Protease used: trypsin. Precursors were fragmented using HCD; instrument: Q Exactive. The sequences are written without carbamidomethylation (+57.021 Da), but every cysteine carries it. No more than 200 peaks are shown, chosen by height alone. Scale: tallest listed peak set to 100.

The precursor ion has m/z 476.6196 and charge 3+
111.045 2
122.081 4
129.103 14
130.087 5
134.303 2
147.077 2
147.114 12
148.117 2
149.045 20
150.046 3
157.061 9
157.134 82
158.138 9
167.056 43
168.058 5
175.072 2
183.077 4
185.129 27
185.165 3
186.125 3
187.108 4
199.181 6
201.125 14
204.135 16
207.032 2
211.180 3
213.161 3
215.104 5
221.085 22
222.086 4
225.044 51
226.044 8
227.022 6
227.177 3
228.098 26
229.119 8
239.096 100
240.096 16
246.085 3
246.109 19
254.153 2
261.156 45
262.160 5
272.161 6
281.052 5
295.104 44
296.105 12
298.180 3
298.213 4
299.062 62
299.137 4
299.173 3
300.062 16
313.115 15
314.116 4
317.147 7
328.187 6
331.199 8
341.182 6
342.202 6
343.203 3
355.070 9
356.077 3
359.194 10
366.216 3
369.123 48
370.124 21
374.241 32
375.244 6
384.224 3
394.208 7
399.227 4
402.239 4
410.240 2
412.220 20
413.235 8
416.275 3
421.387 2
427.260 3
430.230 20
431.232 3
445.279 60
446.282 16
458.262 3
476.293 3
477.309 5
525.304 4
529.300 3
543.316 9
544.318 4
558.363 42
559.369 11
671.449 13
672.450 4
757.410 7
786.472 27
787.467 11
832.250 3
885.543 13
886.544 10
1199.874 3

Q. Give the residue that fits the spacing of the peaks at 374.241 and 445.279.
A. It works out to 71.038, which fits alanine (A) (residue mass 71.037).

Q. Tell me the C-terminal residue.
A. Lysine (K).

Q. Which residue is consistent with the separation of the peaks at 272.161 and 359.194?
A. They sit 87.033 apart, and that matches serine (S) (residue mass 87.032).

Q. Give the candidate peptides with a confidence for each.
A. AISSAIVDLIALGGK
Confidence in the match: firm
Next best: none close

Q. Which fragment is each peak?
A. a2+ 157.13; y5+ 445.28; y3+ 261.16; y6+ 558.36; y4+ 374.24; y8+ 786.47; b2+ 185.13; internal SSA-H2O 228.10; b5+ 430.23; b5-H2O+ 412.22; internal SSA 246.11; y5+ 13C 446.28; y2+ 204.14; y1-H2O+ 129.10; internal IS 201.13; y7+ 671.45; y9+ 885.54; y1+ 147.11; y6+ 13C 559.37; b4+ 359.19; y9+ 13C 886.54; a2+ 13C 158.14; b6+ 543.32; internal SS-H2O 157.06; internal DL 229.12; a4+ 331.20; b8+ 757.41; internal DLI 342.20; b4-H2O+ 341.18; b3+ 272.16; internal IVD 328.19; y4+ 13C 375.24; internal LI-CO 199.18; y1-NH3+ 130.09; internal VD 215.10; y3+ 13C 262.16; internal AIVD 399.23; b6+ 13C 544.32; a5+ 402.24; y7+ 13C 672.45; internal LIA 298.21; b6-H2O+ 525.30; y2-NH3+ 187.11; internal ALGG 299.17; internal DLI 13C 343.20; internal IV 213.16; y2-H2O+ 186.13; internal LI 227.18; internal IV-CO 185.17; b5+ 13C 431.23; internal SS 175.07; y1+ 13C 148.12; b3-H2O+ 254.15; internal SS-CO 147.08

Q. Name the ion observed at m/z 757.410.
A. The ion observed at m/z 757.410 is b8+. It represents the first 8 residues (AISSAIVD), charge 1+.

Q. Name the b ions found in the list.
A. b2, b3, b4, b5, b6 and b8.

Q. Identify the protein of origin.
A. GDSL esterase/lipase At1g28660 (At1g28660, Q9FPE4, Arabidopsis thaliana), residues 204 to 218; the same sequence is also encoded elsewhere (other genes: 2).

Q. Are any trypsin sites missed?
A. The peptide contains none.